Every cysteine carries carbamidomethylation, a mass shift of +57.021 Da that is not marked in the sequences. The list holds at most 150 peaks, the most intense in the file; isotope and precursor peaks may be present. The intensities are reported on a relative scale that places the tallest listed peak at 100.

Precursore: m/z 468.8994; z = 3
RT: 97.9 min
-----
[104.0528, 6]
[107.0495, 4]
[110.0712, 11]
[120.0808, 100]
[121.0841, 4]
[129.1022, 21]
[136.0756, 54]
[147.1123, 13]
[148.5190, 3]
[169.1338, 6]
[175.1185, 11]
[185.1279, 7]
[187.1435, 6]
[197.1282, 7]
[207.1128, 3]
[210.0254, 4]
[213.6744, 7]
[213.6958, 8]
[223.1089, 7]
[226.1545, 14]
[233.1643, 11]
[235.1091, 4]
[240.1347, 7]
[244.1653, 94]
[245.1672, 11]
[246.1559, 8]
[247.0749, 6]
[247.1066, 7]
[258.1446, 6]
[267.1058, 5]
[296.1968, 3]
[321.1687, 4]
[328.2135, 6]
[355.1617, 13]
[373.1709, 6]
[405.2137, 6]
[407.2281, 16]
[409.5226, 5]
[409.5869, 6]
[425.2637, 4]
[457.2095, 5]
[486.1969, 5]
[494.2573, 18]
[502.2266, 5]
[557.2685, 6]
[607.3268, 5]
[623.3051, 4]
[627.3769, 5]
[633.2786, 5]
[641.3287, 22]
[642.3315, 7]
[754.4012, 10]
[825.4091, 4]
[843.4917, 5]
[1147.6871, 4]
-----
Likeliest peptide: EKDMFLFSYPK
Est. probability: 0.99
Mods: none | Chemical formula: C67H97N13O18S | Calculated mass: 1403.6795 Da | Precursor mass error: -2.2 ppm | Intensity explained: 68% | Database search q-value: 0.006 | Observed mass: 1403.676 Da | Residues whose order the peaks leave open: E1-K2, M4-L6
Fragment assignments:
ion	m/z
y1 +K	147.1123
y2 +P	244.1653
y3 +Y	407.2281
y4 +S	494.2573
y5 +F	641.3287
y5^2	321.1687
b2 +EK	258.1446
b3 +D	373.1709
y1-H2O	129.1022
y2-H2O	226.1545
b2-H2O	240.1347
b3-H2O	355.1617
b4-H2O	486.1969
internal FS-CO	207.1128
internal FS	235.1091
internal DM	247.0749
immonium M	104.0528
immonium F	120.0808
immonium Y	136.0756
immonium F+i	121.0841
y2+i	245.1672
y5+i	642.3315

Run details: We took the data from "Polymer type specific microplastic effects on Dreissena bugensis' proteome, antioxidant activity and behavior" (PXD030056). Species: Dreissena rostriformis bugensis. Conditions of this sample: material: digestive gland. Proteolysis was carried out with trypsin. Instrument: Q Exactive HF-X.